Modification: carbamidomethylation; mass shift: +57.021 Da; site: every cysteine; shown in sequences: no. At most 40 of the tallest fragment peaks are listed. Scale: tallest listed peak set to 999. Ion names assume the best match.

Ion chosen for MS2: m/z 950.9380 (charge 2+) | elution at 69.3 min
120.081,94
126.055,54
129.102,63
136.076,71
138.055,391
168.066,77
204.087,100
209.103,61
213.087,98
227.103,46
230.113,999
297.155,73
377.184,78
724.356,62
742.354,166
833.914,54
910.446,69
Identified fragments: 120.08 (Imm-F); 209.10 (b2); 213.09 (y2-NH3); 230.11 (y2); 297.16 (internal PAQ); 377.18 (y3); 742.35 (b7); 910.45 (b9)
First choice: AHTFLGDPAQEDEIFPN - very likely
Precursor mass error: -1.3 ppm
Intensity explained: 64%
Bonds covered: 5 of 16
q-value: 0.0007
Termini: one end was not made by the enzyme

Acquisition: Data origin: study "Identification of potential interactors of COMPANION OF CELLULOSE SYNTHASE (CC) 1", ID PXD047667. Species: Arabidopsis thaliana. Immunoprecipitation-mass spectrometry to identify proteins interacting with COMPANION OF CELLULOSE SYNTHASE 1 (CC1), a cellulose synthase complex component that maintains cellulose synthesis under salt stress. GFP-CC1 expressed in the cc1cc2 double mutant was pulled down with anti-GFP beads, with the plasma membrane marker GFP-Lti6b as negative control. Recorded for this sample: material: seedlings; time: 10 days growth; medium: liquid half-strength Murashige and Skoog with 1% sucrose; extract: microsomal fraction, anti-GFP immunoprecipitation. The digestion used trypsin. Tandem mass spectra were obtained on Q Exactive HF by means of HCD fragmentation.